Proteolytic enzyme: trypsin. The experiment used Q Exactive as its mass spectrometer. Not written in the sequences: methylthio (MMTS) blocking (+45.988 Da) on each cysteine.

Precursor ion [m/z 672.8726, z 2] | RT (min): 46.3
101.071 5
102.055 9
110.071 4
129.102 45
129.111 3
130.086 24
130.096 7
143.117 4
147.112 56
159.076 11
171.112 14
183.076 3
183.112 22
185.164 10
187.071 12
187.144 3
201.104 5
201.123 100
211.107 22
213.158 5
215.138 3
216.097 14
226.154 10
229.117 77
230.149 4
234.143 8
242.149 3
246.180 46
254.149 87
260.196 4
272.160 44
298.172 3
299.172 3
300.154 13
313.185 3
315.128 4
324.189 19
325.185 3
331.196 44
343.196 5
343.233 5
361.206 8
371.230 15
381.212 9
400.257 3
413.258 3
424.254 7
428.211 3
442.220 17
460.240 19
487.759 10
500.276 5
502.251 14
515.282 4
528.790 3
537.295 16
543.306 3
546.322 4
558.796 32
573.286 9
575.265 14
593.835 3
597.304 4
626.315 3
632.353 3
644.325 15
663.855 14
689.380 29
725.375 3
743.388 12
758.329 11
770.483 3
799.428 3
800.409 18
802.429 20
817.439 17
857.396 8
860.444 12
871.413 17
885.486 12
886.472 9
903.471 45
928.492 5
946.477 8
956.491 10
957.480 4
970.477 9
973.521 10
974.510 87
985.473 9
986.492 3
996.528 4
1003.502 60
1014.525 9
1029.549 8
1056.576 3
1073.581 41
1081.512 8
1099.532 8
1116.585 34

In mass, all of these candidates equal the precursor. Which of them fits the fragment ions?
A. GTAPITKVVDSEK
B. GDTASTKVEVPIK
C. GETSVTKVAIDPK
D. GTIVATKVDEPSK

D.

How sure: 0.99
Peak annotations: 254.149 is b(3)-H2O, 974.510 is y(9), 147.112 is y(1), 129.102 is y(1)-H2O, 903.471 is y(8), 331.196 is y(3), 272.160 is b(3), 1073.581 is y(10), 130.086 is y(1)-NH3, 802.429 is y(7), 460.240 is y(4), 537.295 is y(10)²⁺, 371.230 is b(4), 575.265 is y(5), 159.076 is b(2), 956.491 is y(9)-H2O, 487.759 is y(9)²⁺, 102.055 is imm(E), 234.143 is y(2), 424.254 is b(5)-H2O, 343.196 is internal-KVD, 343.233 is a(4), 996.528 is b(10)-H2O, 957.480 is y(9)-NH3, 313.185 is y(3)-H2O, 543.306 is b(6), 593.835 is y(11)²⁺, 770.483 is b(8), 400.257 is internal-VATK